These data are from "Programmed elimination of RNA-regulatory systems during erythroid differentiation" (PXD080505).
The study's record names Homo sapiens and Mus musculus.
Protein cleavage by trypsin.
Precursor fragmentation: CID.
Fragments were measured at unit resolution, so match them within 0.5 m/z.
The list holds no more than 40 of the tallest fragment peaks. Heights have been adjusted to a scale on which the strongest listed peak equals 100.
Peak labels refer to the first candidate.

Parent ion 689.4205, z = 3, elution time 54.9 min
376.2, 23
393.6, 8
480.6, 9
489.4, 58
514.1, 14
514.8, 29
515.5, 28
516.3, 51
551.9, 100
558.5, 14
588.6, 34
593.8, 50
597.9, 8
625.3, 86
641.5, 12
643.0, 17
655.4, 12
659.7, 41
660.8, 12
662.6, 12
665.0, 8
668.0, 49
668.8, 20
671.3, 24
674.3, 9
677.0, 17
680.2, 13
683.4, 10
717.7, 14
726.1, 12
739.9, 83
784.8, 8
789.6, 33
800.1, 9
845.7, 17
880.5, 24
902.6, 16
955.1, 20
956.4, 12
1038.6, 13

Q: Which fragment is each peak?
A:
376.2 → y1 +K[TMT6plex]
489.4 → y2 +I
588.6 → y3 +V
717.7 → y4 +E
880.5 → y5 +Y
1038.6 → y7 +SA
514.8 → b5²⁺
558.5 → b6²⁺ +S
593.8 → b7²⁺ +A
739.9 → b9²⁺ +YE
789.6 → b10²⁺ +V

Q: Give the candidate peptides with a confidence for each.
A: [TMT6plex]-K[TMT6plex]QVVDSAYEVIK[TMT6plex]
Confidence in the match: 99%

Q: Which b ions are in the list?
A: b5, b6, b7, b9 and b10.

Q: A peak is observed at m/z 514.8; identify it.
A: The peak at m/z 514.8 is assigned to b5²⁺, which represents the first 5 residues (KQVVD), charge 2+.